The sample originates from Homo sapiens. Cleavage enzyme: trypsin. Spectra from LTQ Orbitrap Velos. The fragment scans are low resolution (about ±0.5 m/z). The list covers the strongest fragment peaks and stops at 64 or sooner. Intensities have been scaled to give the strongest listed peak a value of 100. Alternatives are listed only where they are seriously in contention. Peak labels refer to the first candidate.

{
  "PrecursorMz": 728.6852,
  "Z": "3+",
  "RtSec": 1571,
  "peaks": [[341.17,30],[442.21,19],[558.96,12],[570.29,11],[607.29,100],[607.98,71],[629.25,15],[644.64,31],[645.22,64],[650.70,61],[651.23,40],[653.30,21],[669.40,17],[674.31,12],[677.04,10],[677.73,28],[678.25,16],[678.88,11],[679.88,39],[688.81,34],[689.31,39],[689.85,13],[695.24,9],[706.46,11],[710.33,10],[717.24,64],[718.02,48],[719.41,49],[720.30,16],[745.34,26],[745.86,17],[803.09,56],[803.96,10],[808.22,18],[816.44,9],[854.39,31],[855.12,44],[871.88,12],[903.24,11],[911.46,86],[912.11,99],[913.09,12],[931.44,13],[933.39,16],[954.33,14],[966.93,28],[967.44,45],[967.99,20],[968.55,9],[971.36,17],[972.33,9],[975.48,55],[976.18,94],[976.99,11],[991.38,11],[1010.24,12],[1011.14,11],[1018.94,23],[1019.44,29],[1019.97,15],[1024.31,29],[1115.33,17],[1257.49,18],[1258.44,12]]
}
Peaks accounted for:
442.21: y4
570.29: y5 +Q
669.40: y6 +V
816.44: y7 +F
931.44: y8 +D
558.96: y10^2+ +GK
607.29: y11^2+ +P
689.31: y12^2+ +Y
745.34: y13^2+ +I
803.09: y14^2+ +D
854.39: y15^2+ +C
911.46: y16^2+ +N
975.48: y17^2+ +Q
650.70: y17^3+
1018.94: y18^2+ +S
695.24: b6
971.36: b8 +IY
871.88: b15^2+
678.25: b6-17
954.33: b8-17
679.88: y18^3+ or y12-18^2+
808.22: b7 or b14^2+
972.33: b8 isotope
Interpretation: FSQNCDIYPGKDFVQPPTK
Est. probability: 0.99
Other possibilities: none in contention
Molecular formula: C99H146N24O30S
Monoisotopic mass: 2183.0357 Da
Precursor mass error: -0.9 ppm
Matched intensity: 38%
Peptide ends: one end was not made by the enzyme